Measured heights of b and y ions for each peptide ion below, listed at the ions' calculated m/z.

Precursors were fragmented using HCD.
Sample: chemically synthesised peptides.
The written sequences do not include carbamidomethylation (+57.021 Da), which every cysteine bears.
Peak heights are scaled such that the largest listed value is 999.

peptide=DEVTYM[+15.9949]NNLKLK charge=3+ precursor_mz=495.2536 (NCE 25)
147.11 <64> <y1+>
245.08 <609> <b2+>
260.20 <70> <y2+>
344.15 <49> <b3+>
365.23 <7> <y6++>
388.29 <34> <y3+>
438.75 <115> <y7++>
445.19 <21> <b4+>
501.38 <24> <y4+>
520.28 <352> <y8++>
570.81 <999> <y9++>
615.42 <20> <y5+>
620.34 <993> <y10++>
684.86 <23> <y11++>
729.46 <75> <y6+>
876.50 <101> <y7+>
1039.56 <51> <y8+>
1140.61 <9> <y9+>

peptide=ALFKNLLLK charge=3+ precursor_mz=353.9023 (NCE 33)
147.11 <999> <y1+>
185.13 <209> <b2+>
260.20 <733> <y2+>
332.20 <15> <b3+>
364.76 <136> <y6++>
373.28 <346> <y3+>
438.29 <134> <y7++>
460.29 <25> <b4+>
486.36 <167> <y4+>
574.33 <136> <b5+>
600.41 <586> <y5+>
687.42 <43> <b6+>
728.50 <413> <y6+>
875.57 <68> <y7+>

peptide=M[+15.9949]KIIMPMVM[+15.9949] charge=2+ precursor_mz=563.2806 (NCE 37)
166.05 <999> <y1+>
265.12 <393> <y2+>
276.14 <160> <b2+>
317.18 <14> <b5++>
365.70 <19> <b6++>
389.22 <180> <b3+>
396.16 <20> <y3+>
493.21 <154> <y4+>
502.31 <81> <b4+>
624.26 <15> <y5+>
633.35 <202> <b5+>
730.40 <46> <b6+>
861.44 <110> <b7+>
960.51 <22> <b8+>

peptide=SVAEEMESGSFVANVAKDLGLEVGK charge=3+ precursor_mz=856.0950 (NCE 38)
147.11 <156> <y1+>
187.11 <999> <b2+>
204.13 <493> <y2+>
258.14 <392> <b3+>
303.20 <330> <y3+>
387.19 <105> <b4+>
432.25 <190> <y4+>
516.23 <75> <b5+>
545.33 <85> <y5+>
602.35 <204> <y6+>
657.37 <81> <y13++>
715.43 <185> <y7+>
830.46 <166> <y8+>
852.47 <44> <y17++>
895.99 <51> <y18++>
958.56 <158> <y9+>
960.51 <56> <y19++>
1029.59 <279> <y10+>
1128.66 <93> <y11+>
1242.71 <132> <y12+>
1313.74 <287> <y13+>
1412.81 <110> <y14+>
1559.88 <42> <y15+>

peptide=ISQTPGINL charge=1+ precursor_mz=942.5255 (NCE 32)
201.12 <27> <b2+>
246.14 <126> <y2+>
329.18 <35> <b3+>
359.23 <45> <y3+>
416.25 <24> <y4+>
430.23 <99> <b4+>
513.30 <999> <y5+>
527.28 <6> <b5+>
584.30 <46> <b6+>
614.35 <106> <y6+>
697.39 <26> <b7+>
811.43 <11> <b8+>

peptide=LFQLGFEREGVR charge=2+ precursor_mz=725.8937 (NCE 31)
175.12 <999> <y1+>
261.16 <305> <b2+>
274.19 <44> <y2+>
331.21 <435> <y3+>
389.22 <617> <b3+>
460.25 <150> <y4+>
475.25 <100> <y8++>
502.30 <44> <b4+>
531.79 <136> <y9++>
595.82 <244> <y10++>
616.35 <173> <y5+>
669.35 <249> <y11++>
835.43 <55> <b7+>
949.48 <145> <y8+>
991.54 <70> <b8+>
1062.57 <106> <y9+>
1120.58 <198> <b9+>
1177.60 <96> <b10+>
1190.63 <32> <y10+>
1276.67 <338> <b11+>

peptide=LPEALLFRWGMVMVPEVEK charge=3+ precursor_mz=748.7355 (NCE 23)
211.14 <360> <b2+>
340.19 <277> <b3+>
375.22 <69> <y3+>
411.22 <320> <b4+>
416.22 <48> <y7++>
465.75 <106> <y8++>
470.78 <150> <b8++>
524.31 <410> <b5+>
563.82 <72> <b9++>
592.33 <151> <b10++>
601.32 <637> <y5+>
637.39 <333> <b6+>
652.82 <54> <y11++>
657.85 <367> <b11++>
700.39 <277> <y6+>
707.39 <827> <b12++>
730.87 <232> <y12++>
772.91 <244> <b13++>
784.46 <53> <b7+>
804.41 <980> <y13++>
822.44 <290> <b14++>
831.43 <630> <y7+>
860.95 <934> <y14++>
870.97 <62> <b15++>
917.49 <593> <y15++>
930.50 <298> <y8+>
940.56 <50> <b8+>
953.01 <572> <y16++>
1017.53 <999> <y17++>
1061.54 <71> <y9+>
1066.06 <260> <y18++>
1118.56 <70> <y10+>

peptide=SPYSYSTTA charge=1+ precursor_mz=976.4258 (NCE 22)
185.09 <46> <b2+>
292.15 <31> <y3+>
348.16 <264> <b3+>
379.18 <69> <y4+>
435.19 <475> <b4+>
542.25 <217> <y5+>
598.25 <884> <b5+>
629.28 <381> <y6+>
685.28 <955> <b6+>
786.33 <685> <b7+>
792.34 <158> <y7+>
887.38 <999> <b8+>
889.39 <87> <y8+>

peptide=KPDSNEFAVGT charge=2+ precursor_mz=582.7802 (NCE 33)
120.07 <447> <y1+>
177.09 <493> <y2+>
226.15 <51> <b2+>
276.16 <76> <y3+>
336.15 <72> <b6++>
341.18 <41> <b3+>
347.19 <14> <y4+>
409.69 <80> <b7++>
428.21 <21> <b4+>
445.21 <78> <b8++>
523.25 <6> <b10++>
542.26 <40> <b5+>
671.30 <416> <b6+>
818.37 <305> <b7+>
889.41 <999> <b8+>
988.47 <355> <b9+>
1045.49 <44> <b10+>

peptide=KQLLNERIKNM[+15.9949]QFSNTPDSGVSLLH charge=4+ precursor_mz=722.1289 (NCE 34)
156.08 <999> <y1+>
257.16 <40> <b2+>
269.16 <164> <y2+>
370.24 <39> <b3+>
382.24 <53> <y3+>
462.74 <217> <y9++>
469.28 <147> <y4+>
483.33 <21> <b4+>
513.27 <33> <y10++>
568.35 <38> <y5+>
621.00 <35> <b15+++>
625.37 <65> <y6+>
692.89 <26> <b11++>
712.40 <202> <y7+>
756.92 <40> <b12++>
827.43 <122> <y8+>
830.45 <32> <b13++>
882.52 <35> <b7+>
924.48 <309> <y9+>
930.99 <50> <b15++>
981.51 <49> <b16++>
1025.53 <30> <y10+>

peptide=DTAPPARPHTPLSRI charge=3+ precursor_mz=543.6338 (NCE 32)
132.10 <4> <y1+>
217.08 <132> <b2+>
288.12 <20> <b3+>
288.20 <2> <y2+>
293.19 <42> <y5++>
343.71 <12> <y6++>
375.24 <5> <y3+>
385.17 <6> <b4+>
460.77 <3> <y8++>
472.24 <6> <b9++>
522.76 <7> <b10++>
538.82 <7> <y9++>
574.34 <26> <y10++>
585.37 <83> <y5+>
622.86 <557> <y11++>
627.83 <1> <b12++>
671.39 <999> <y12++>
686.42 <9> <y6+>
706.91 <210> <y13++>
709.36 <3> <b7+>
920.53 <10> <y8+>
943.47 <3> <b9+>
1044.52 <2> <b10+>

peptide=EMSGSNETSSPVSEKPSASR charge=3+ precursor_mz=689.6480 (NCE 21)
261.09 <201> <b2+>
572.80 <169> <y11++>
616.32 <534> <y12++>
666.84 <780> <y13++>
731.36 <355> <y14++>
788.38 <574> <y15++>
831.90 <220> <y16++>
860.41 <300> <y17++>
861.44 <145> <y8+>
903.93 <999> <y18++>

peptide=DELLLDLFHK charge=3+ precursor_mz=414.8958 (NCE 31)
147.11 <158> <y1+>
245.08 <746> <b2+>
272.67 <89> <y4++>
284.17 <510> <y2+>
330.18 <77> <y5++>
358.16 <227> <b3+>
386.72 <233> <y6++>
431.24 <385> <y3+>
443.26 <269> <y7++>
471.24 <46> <b4+>
499.81 <27> <y8++>
544.32 <353> <y4+>
659.35 <994> <y5+>
772.44 <999> <y6+>
885.52 <262> <y7+>

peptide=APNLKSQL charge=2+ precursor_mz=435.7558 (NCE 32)
132.10 <262> <y1+>
169.10 <262> <b2+>
260.16 <55> <y2+>
283.14 <115> <b3+>
347.19 <120> <y3+>
396.22 <111> <b4+>
400.24 <999> <y7++>
475.29 <467> <y4+>
524.32 <30> <b5+>
588.37 <361> <y5+>
611.35 <33> <b6+>
702.41 <673> <y6+>
739.41 <46> <b7+>
799.47 <102> <y7+>